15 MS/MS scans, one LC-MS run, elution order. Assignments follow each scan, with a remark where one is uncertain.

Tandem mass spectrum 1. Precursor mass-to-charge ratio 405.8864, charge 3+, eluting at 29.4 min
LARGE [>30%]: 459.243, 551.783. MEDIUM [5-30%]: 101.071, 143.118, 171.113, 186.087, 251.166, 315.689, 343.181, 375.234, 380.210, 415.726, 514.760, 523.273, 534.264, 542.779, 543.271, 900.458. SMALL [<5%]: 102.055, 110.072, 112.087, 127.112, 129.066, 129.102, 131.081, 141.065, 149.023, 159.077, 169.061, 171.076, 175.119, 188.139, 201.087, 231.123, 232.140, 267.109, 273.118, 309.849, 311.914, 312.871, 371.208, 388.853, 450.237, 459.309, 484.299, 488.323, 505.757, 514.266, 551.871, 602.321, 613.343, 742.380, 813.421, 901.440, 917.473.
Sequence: LGQSAEELRGR
Confidence in the match: 99%
Also possible: none found
Peptide ends: one end was not made by the enzyme
Assignments: immonium Q = 101.071; immonium E = 102.055; immonium R-NH3 = 112.087; int SA-CO = 131.081; int SA-H2O = 141.065; a2 = 143.118; int SA = 159.077; b2 = 171.113; y1 = 175.119; int GQ = 186.087; int AE = 201.087; y2 = 232.140; y4^2 = 251.166; int GQS = 273.118; y5^2 = 315.689; y6^2 = 380.210; y7^2 = 415.726; y8-H2O^2 = 450.237; y8^2 = 459.243; y4-NH3 = 484.299; y9-H2O^2 = 514.266; y9-NH3^2 = 514.760; y9^2 = 523.273; y10-H2O^2 = 542.779; y10-NH3^2 = 543.271; y10^2 = 551.783; y5-NH3 = 613.343; y6-NH3 = 742.380; y7-NH3 = 813.421; y8-NH3 = 900.458; y8 = 917.473

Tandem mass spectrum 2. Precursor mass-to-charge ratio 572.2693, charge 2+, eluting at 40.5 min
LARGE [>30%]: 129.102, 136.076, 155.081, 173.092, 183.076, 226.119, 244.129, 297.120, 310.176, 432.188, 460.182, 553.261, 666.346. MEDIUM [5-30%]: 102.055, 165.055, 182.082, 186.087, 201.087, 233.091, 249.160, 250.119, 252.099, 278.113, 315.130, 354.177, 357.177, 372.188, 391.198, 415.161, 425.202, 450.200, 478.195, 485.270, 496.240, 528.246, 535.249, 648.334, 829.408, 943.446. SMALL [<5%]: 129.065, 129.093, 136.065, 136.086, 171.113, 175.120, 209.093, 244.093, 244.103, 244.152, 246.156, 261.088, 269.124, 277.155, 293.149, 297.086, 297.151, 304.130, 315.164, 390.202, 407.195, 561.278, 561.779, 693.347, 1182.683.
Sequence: EANYIGADKY
Confidence in the match: 99%
Also possible: none found
Peptide ends: one end was not made by the enzyme
Assignments: a1 = 102.055; int GA = 129.065; immonium Y = 136.076; int IG = 171.113; a2 = 173.092; y1 = 182.082; b2-H2O = 183.076; int AN = 186.087; b2 = 201.087; int GAD = 244.093; int DK = 244.129; int YI-CO = 249.160; int NY-CO = 250.119; int YI = 277.155; int NY = 278.113; y2-NH3 = 293.149; b3-H2O = 297.120; y2 = 310.176; b3 = 315.130; int ADK = 315.164; int IGAD = 357.177; int GADK = 372.188; int NYI = 391.198; y3-H2O = 407.195; y3 = 425.202; a4 = 450.200; b4-H2O = 460.182; b4 = 478.195; y4 = 496.240; y5-H2O = 535.249; y5 = 553.261; y6-H2O = 648.334; y6 = 666.346; y7 = 829.408; y8 = 943.446

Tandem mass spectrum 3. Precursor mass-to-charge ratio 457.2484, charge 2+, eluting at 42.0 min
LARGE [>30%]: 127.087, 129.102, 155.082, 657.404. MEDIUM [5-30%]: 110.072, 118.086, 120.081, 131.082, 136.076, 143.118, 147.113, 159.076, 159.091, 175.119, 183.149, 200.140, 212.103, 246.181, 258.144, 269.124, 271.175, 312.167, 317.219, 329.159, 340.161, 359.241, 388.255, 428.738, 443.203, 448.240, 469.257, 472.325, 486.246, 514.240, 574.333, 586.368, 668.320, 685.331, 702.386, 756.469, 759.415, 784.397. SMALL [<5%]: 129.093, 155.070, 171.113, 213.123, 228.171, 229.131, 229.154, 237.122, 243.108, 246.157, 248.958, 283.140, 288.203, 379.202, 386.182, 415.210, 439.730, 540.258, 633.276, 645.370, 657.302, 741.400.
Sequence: GPGGAWAAKV
Confidence in the match: 99%
Also possible: none found
Peptide ends: one end was not made by the enzyme
Assignments: y1 = 118.086; a2 = 127.087; b2 = 155.082; immonium W = 159.091; b3 = 212.103; y2-H2O = 228.171; y2-NH3 = 229.154; y2 = 246.181; b4 = 269.124; int AAK = 271.175; int PGGA = 283.140; a5 = 312.167; y3 = 317.219; int AWA = 329.159; b5 = 340.161; int GAWA = 386.182; y4 = 388.255; y9^2 = 428.738; prec-H2O^2 = 448.240; int PGGAWA = 540.258; y5 = 574.333; y6 = 645.370; b8 = 668.320; y7 = 702.386; y8 = 759.415

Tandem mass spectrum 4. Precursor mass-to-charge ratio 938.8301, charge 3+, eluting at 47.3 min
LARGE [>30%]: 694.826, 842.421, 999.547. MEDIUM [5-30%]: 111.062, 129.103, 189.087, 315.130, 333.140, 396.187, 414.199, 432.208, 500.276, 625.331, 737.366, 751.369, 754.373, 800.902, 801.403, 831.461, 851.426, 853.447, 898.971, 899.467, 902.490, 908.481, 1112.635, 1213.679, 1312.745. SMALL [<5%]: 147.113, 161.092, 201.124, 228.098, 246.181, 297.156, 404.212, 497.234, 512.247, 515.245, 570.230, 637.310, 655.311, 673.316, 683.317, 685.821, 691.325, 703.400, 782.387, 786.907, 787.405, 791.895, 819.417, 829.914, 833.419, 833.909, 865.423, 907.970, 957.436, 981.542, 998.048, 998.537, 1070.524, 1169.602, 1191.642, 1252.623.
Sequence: TSGSVTSAKPGYHDIVTIPAGATNIEVK picked at isotope +1
Confidence in the match: 99%
Also possible: none found
Assignments: y1-H2O = 129.103; y1 = 147.113; a2 = 161.092; b2 = 189.087; int VT = 201.124; b3-H2O = 228.098; y2 = 246.181; int PAGA = 297.156; b4-H2O = 315.130; b4 = 333.140; a5 = 404.212; b5-H2O = 414.199; b5 = 432.208; y10^2 = 500.276; int PAGATN = 512.247; b6-H2O = 515.245; int PGYHD = 570.230; b13^2 = 637.310; b8-H2O = 673.316; int PGYHDI = 683.317; b14-H2O^2 = 685.821; b8 = 691.325; b14^2 = 694.826; y6 = 703.400; b15^2 = 751.369; b16-H2O^2 = 791.895; b16^2 = 800.902; b9-H2O = 801.403; b9 = 819.417; y8 = 831.461; b17-H2O^2 = 842.421; b17^2 = 851.426; b18-H2O^2 = 898.971; b18-H2O^2 iso1 = 899.467; y9 = 902.490; b18^2 = 907.970; y10-H2O = 981.542; y10 = 999.547; y11 = 1112.635; y23^2 = 1191.642; y12 = 1213.679; y13 = 1312.745

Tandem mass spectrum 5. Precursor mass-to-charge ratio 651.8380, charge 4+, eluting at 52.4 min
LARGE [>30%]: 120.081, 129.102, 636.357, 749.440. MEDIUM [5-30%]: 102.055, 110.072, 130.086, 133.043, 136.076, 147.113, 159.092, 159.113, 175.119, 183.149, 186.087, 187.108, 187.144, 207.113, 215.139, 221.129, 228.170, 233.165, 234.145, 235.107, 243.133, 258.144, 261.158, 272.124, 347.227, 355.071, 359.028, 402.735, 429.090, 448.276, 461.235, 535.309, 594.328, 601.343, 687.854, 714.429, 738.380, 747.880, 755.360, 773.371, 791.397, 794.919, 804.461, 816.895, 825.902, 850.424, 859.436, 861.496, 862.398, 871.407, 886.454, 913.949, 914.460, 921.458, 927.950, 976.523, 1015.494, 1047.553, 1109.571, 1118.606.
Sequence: VKEEGTELELTGHASC[Carbamidomethyl]IITSTLSK picked at isotope +1
Confidence in the match: 99%
Also possible: none found
Assignments: immonium E = 102.055; immonium H = 110.072; y1-H2O = 129.102; y1-NH3 = 130.086; immonium C(cam) = 133.043; y1 = 147.113; int LT-CO = 187.144; int LT = 215.139; b2 = 228.170; y2 = 234.145; int EL = 243.133; int KE = 258.144; y3 = 347.227; y4 = 448.276; y5 = 535.309; y6 = 636.357; y13^2 = 687.854; y14^2 = 738.380; b14^2 = 747.880; y7 = 749.440; b7-H2O = 755.360; b7 = 773.371; b15^2 = 791.397; y15^2 = 794.919; y16^2 = 859.436; b16-H2O^2 = 862.398; b16^2 = 871.407; b8 = 886.454; b17^2 = 927.950; b9 = 1015.494

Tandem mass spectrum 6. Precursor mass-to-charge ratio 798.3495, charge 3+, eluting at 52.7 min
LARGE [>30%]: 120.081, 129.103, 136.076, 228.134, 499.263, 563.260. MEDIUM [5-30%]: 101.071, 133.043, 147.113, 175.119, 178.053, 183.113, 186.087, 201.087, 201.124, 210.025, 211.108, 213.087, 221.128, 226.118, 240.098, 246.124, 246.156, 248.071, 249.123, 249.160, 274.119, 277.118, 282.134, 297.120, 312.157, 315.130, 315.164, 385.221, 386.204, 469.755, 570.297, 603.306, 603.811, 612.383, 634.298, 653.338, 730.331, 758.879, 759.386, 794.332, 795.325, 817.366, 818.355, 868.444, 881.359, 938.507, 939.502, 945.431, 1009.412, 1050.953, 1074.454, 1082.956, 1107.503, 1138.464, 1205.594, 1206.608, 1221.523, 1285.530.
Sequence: INSC[Carbamidomethyl]EFDKIFEQSC[Carbamidomethyl]AP[Oxidation]GSMR picked at isotope +1
Confidence in the match: 80%
Also possible: INSC[Carbamidomethyl]EFDKIFEQSC[Carbamidomethyl]APGSM[Oxidation]R picked at isotope +1 (prob. 15%)
Localization is not certain.
Assignments for the leading candidate: immonium Q = 101.071; immonium F = 120.081; immonium C(cam) = 133.043; y1 = 175.119; b2-NH3 = 211.108; b2 = 228.134; y5^2 = 282.134; b3 = 315.164; y5 = 563.260; y6 = 634.298; y7 = 794.332; y8 = 881.359; y9 = 1009.412; y18-NH3^2 = 1074.454; y18^2 = 1082.956; b9 = 1107.503; y10 = 1138.464; y11 = 1285.530

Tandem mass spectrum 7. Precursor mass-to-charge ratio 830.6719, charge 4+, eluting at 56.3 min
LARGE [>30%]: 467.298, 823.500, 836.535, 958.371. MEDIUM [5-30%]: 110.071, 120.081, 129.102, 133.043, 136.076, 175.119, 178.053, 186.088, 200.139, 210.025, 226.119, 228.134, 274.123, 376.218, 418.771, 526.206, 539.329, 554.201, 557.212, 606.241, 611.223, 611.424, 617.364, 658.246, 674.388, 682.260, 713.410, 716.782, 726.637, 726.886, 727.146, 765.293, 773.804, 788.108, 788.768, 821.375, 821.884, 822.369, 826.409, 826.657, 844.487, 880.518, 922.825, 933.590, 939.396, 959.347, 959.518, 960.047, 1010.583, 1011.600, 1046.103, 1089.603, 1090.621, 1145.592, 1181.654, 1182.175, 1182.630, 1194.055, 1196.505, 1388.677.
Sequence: C[Pyro-carbamidomethyl]VSSHGAFEPSSATC[Carbamidomethyl]LPSRFPKPPQPIILR
Confidence in the match: 35%
Also possible: none found
Assignments: immonium H = 110.071; immonium F = 120.081; immonium C(cam) = 133.043; y1 = 175.119; int PQ = 226.119; int C[Carbamidomethyl]L = 274.123; y7^2 = 418.771; y8^2 = 467.298; a5 = 526.206; b5 = 554.201; b12-H2O^2 = 606.241; b6 = 611.223; y5 = 611.424; b7 = 682.260; int PSRFPK = 713.410; y21^3 = 788.108; y14^2 = 823.500; prec-NH3^4 = 826.409; prec-NH3^4 iso1 = 826.657; y7 = 836.535; y25^3 = 922.825; y8 = 933.590; b9 = 958.371; y16^2 = 960.047; y17^2 = 1010.583; y18^2 = 1046.103; y19^2 = 1089.603; y21^2 = 1181.654; b22^2 = 1194.055

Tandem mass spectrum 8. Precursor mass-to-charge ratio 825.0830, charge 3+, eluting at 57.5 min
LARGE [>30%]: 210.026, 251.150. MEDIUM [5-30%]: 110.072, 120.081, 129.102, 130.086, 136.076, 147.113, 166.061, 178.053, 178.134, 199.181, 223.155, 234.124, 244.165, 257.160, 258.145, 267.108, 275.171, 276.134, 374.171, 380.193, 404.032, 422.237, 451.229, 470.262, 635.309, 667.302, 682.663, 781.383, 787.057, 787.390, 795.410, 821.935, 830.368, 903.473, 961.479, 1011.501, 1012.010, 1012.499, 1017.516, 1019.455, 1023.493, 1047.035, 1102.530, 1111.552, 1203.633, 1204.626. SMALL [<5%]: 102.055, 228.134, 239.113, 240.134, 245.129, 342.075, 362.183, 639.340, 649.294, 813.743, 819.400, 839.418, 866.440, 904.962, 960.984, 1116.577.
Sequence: LHEATDYPWRPPLTPFEFQK picked at isotope +1
Confidence in the match: 99%
Also possible: none found
Assignments: immonium E = 102.055; immonium H = 110.072; immonium F = 120.081; y1-H2O = 129.102; y1-NH3 = 130.086; immonium Y = 136.076; y1 = 147.113; a2 = 223.155; int HE-CO = 239.113; int PF = 245.129; b2 = 251.150; y2-H2O = 257.160; y2-NH3 = 258.145; int HE = 267.108; y2 = 275.171; int FQ = 276.134; b3-H2O = 362.183; int PFE = 374.171; b3 = 380.193; y3 = 422.237; b4 = 451.229; b10^2 = 635.309; b6-H2O = 649.294; b6 = 667.302; y19^3 = 787.057; y19^3 iso1 = 787.390; y6 = 795.410; y13^2 = 821.935; b7 = 830.368; b14^2 = 839.418; y14^2 = 903.473; y15^2 = 960.984; b16^2 = 961.479; y16^2 = 1011.501; y16^2 iso1 = 1012.010; y17^2 = 1047.035; y18-H2O^2 = 1102.530; y18^2 = 1111.552; y10 = 1203.633; y10 iso1 = 1204.626

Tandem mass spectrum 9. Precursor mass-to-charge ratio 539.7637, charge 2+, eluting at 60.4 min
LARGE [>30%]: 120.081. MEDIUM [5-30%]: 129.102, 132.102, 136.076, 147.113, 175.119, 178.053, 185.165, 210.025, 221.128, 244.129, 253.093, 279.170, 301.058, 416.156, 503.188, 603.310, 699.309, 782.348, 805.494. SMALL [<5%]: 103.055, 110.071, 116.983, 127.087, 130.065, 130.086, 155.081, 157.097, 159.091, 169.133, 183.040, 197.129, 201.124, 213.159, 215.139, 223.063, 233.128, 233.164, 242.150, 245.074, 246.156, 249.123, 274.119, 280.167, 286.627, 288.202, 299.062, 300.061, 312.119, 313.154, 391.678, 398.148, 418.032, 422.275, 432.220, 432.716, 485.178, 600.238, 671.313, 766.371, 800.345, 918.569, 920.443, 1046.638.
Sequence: DHYSPVTFL
Confidence in the match: 99%
Also possible: none found
Peptide ends: one end was not made by the enzyme
Assignments: immonium H = 110.071; immonium F = 120.081; y1 = 132.102; immonium Y = 136.076; int PV-CO = 169.133; int PV = 197.129; int VT = 201.124; int TF-CO = 221.128; int TF = 249.123; b2 = 253.093; y2 = 279.170; b7-H2O^2 = 391.678; b3-H2O = 398.148; b3 = 416.156; b4-H2O = 485.178; b4 = 503.188; b5 = 600.238; a6 = 671.313; b6 = 699.309; b7-H2O = 782.348

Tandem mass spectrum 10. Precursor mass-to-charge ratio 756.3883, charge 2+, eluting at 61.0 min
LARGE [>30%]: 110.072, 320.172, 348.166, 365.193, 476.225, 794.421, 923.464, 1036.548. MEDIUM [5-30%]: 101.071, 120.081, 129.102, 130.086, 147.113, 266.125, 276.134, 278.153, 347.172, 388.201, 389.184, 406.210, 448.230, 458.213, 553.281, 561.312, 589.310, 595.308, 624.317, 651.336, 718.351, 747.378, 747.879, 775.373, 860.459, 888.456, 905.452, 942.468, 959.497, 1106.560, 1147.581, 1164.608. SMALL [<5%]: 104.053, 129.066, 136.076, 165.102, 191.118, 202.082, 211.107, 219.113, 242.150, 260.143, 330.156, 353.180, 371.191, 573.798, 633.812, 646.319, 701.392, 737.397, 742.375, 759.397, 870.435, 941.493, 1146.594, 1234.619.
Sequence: LN[Ammonia-loss]HQLEGLAFQMK
Confidence in the match: 75%
Also possible: none found
Assignments: immonium Q = 101.071; immonium M = 104.053; immonium H = 110.072; immonium F = 120.081; y1-H2O = 129.102; y1-NH3 = 130.086; y1 = 147.113; int AF-CO = 191.118; b2 = 211.107; int AF = 219.113; int QL = 242.150; y2-H2O = 260.143; int HQ = 266.125; int FQ = 276.134; y2 = 278.153; a3 = 320.172; b3-H2O = 330.156; int AFQ = 347.172; b3 = 348.166; int QLE-H2O = 353.180; int QLE = 371.191; y3-H2O = 388.201; y3-NH3 = 389.184; y3 = 406.210; a4 = 448.230; b4-H2O = 458.213; b4 = 476.225; y4 = 553.281; a5 = 561.312; y10-H2O^2 = 573.798; b5 = 589.310; y5 = 624.317; y11^2 = 651.336; b6 = 718.351; y6 = 737.397; prec-H2O^2 = 747.378; prec-NH3^2 = 747.879; b7 = 775.373; y7 = 794.421; a8 = 860.459; b8 = 888.456; y8-H2O = 905.452; y8 = 923.464; b9-NH3 = 942.468; b9 = 959.497; y9 = 1036.548; b10 = 1106.560; y10-H2O = 1146.594; y10-NH3 = 1147.581; y10 = 1164.608; b11 = 1234.619

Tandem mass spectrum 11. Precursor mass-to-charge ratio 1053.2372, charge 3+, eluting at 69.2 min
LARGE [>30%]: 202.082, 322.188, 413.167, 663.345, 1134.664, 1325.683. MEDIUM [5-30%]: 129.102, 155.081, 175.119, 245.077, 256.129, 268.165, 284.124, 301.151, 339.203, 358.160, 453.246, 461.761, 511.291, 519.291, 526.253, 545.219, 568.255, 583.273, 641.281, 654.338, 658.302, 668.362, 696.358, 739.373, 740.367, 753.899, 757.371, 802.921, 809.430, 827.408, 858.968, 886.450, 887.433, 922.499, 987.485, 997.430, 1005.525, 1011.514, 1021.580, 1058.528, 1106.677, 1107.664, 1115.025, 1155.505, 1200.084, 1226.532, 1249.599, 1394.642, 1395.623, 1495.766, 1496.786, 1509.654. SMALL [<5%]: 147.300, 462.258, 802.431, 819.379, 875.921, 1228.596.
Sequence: GLLREPQQVIPGEELGLPGLATFGYSLSGR picked at isotope +3
Confidence in the match: 90%
Also possible: none found
Assignments: int PG = 155.081; y1 = 175.119; int IPG = 268.165; int PGE = 284.124; int PGLA = 339.203; int PGEE = 413.167; b8-NH3^2 = 453.246; b8^2 = 461.761; b9^2 = 511.291; y5 = 519.291; int PGEEL = 526.253; int PGEELG = 583.273; y13-H2O^2 = 654.338; y13^2 = 663.345; y7 = 739.373; b16^2 = 858.968; y8 = 886.450; y9 = 987.485; b9 = 1021.580; y10 = 1058.528; b10 = 1134.664; y13 = 1325.683

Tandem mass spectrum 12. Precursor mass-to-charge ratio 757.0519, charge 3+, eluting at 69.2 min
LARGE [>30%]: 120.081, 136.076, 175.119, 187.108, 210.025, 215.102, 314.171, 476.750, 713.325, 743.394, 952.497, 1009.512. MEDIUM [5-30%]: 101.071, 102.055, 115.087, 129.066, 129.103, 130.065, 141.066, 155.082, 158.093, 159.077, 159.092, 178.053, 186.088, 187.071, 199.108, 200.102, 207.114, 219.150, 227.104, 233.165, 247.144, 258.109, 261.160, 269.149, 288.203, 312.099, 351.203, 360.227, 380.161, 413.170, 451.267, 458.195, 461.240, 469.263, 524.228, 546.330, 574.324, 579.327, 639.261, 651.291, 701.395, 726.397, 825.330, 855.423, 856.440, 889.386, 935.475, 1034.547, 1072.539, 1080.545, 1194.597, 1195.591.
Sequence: DVVFLIDGSQNAGPEFQYIR picked at isotope +1
Confidence in the match: 99%
Also possible: none found
Assignments: immonium Q = 101.071; immonium E = 102.055; immonium F = 120.081; int AG = 129.066; immonium Y = 136.076; int GP = 155.082; y1-NH3 = 158.093; y1 = 175.119; int NA = 186.088; a2 = 187.108; int PE-CO = 199.108; b2 = 215.102; int VF-CO = 219.150; int PE = 227.104; int FL-CO = 233.165; int VF = 247.144; int FL = 261.160; y2 = 288.203; b3 = 314.171; int VFL = 360.227; y3 = 451.267; b4 = 461.240; y7^2 = 476.750; a5 = 546.330; b5 = 574.324; y4 = 579.327; y5 = 726.397; y7-NH3 = 935.475; y7 = 952.497; y8 = 1009.512; y9 = 1080.545; y10 = 1194.597; y10 iso1 = 1195.591

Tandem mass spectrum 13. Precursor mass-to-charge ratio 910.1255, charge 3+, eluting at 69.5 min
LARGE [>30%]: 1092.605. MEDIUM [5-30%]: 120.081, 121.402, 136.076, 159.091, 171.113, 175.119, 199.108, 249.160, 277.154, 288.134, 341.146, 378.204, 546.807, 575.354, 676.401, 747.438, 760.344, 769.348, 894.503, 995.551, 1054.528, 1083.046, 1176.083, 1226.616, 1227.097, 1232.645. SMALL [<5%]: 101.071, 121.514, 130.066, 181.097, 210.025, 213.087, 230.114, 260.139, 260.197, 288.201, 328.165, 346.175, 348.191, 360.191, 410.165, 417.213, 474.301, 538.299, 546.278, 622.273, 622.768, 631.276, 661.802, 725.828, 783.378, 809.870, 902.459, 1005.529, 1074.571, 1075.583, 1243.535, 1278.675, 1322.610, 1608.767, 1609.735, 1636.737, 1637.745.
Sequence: YLTWGPLQEPDQSVPTFATTSVLR plus a sodium ion in place of a proton (+21.982 Da), site not determined
Confidence in the match: 90%
Also possible: none found
Assignments: immonium Q = 101.071; immonium F = 120.081; immonium Y = 136.076; immonium W = 159.091; int PT-CO = 171.113; y1 = 175.119; int PT-H2O = 181.097; int PT = 199.108; int PD = 213.087; a2 = 249.160; int TW-CO = 260.139; b2 = 277.154; int TW = 288.134; y2 = 288.201; int PTF-H2O = 328.165; int PDQ = 341.146; int PTF = 346.175; b3-H2O = 360.191; b3 = 378.204; int PTFA = 417.213; y4 = 474.301; y10-NH3^2 = 538.299; b4-H2O = 546.278; y10^2 = 546.807; y5 = 575.354; y6 = 676.401; y7 = 747.438; y8 = 894.503; y9 = 995.551; y19^2 = 1054.528; y10-NH3 = 1075.583; y20^2 = 1083.046; y10 = 1092.605; y21^2 = 1176.083; y22^2 = 1226.616; b11 = 1322.610; a14 = 1608.767; b14 = 1636.737; b14 iso1 = 1637.745

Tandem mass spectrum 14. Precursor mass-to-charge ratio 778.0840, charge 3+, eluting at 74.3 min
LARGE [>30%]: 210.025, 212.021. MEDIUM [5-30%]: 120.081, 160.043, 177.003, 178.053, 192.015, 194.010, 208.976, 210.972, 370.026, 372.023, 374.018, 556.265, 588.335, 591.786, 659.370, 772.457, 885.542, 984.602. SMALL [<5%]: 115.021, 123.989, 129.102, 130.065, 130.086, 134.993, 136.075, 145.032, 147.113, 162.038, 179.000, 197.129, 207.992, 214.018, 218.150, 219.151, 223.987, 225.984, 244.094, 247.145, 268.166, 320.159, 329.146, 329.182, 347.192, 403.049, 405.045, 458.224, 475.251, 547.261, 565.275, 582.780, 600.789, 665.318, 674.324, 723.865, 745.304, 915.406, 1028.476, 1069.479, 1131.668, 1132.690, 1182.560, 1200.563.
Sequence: ENEEKDVALTAFVLIALQEAK picked at isotope +1
Confidence in the match: 99%
Also possible: none found
Assignments: immonium F = 120.081; y1-H2O = 129.102; y1-NH3 = 130.086; y1 = 147.113; y2 = 218.150; b2 = 244.094; int TAF = 320.159; int QEA = 329.146; y3-H2O = 329.182; y3 = 347.192; y4-NH3 = 458.224; y4 = 475.251; b10-H2O^2 = 556.265; b10^2 = 565.275; y5 = 588.335; b11-H2O^2 = 591.786; b11^2 = 600.789; y6 = 659.370; b12-H2O^2 = 665.318; b12^2 = 674.324; b13^2 = 723.865; b6 = 745.304; y7 = 772.457; y8 = 885.542; b8 = 915.406; y9 = 984.602; b9 = 1028.476; y10 = 1131.668; b11-H2O = 1182.560; b11 = 1200.563

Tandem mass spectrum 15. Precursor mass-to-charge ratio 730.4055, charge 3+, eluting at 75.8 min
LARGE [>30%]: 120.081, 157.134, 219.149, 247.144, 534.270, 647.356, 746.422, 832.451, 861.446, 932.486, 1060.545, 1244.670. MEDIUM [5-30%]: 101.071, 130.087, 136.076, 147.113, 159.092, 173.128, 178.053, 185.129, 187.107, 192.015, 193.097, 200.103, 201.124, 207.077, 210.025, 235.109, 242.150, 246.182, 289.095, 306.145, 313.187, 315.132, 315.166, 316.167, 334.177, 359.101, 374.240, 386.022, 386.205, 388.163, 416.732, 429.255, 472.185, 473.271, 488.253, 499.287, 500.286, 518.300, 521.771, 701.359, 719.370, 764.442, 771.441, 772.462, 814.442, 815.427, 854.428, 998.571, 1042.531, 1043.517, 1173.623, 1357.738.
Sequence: VFSLAAN[Deamidated]LIAINSQVLC[Carbamidomethyl]GAVK
Confidence in the match: 45%
Also possible: VFSLAANLIAIN[Deamidated]SQVLC[Carbamidomethyl]GAVK (prob. 35%); VFSLAANLIAINSQ[Deamidated]VLC[Carbamidomethyl]GAVK (prob. 5%)
Assignments for the leading candidate: immonium Q = 101.071; immonium F = 120.081; y1-NH3 = 130.087; y1 = 147.113; a2 = 219.149; y2 = 246.182; b2 = 247.144; int C[Carbamidomethyl]GA = 289.095; int INS = 315.166; b3-H2O = 316.167; b3 = 334.177; y4 = 374.240; int AINS = 386.205; int C[Carbamidomethyl]GAV = 388.163; b4-H2O = 429.255; b5-H2O = 500.286; b5 = 518.300; y5 = 534.270; y6 = 647.356; y7 = 746.422

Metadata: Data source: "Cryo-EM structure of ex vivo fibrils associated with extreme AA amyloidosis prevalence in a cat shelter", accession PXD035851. The biological source of the sample is Felis catus. Sample conditions: strain: domestic short hair; material: kidney; health: AA amyloidosis with renal failure; setting: animal shelter. Digestion was done with trypsin. Spectra were acquired by HCD fragmentation; the instrument was Q Exactive.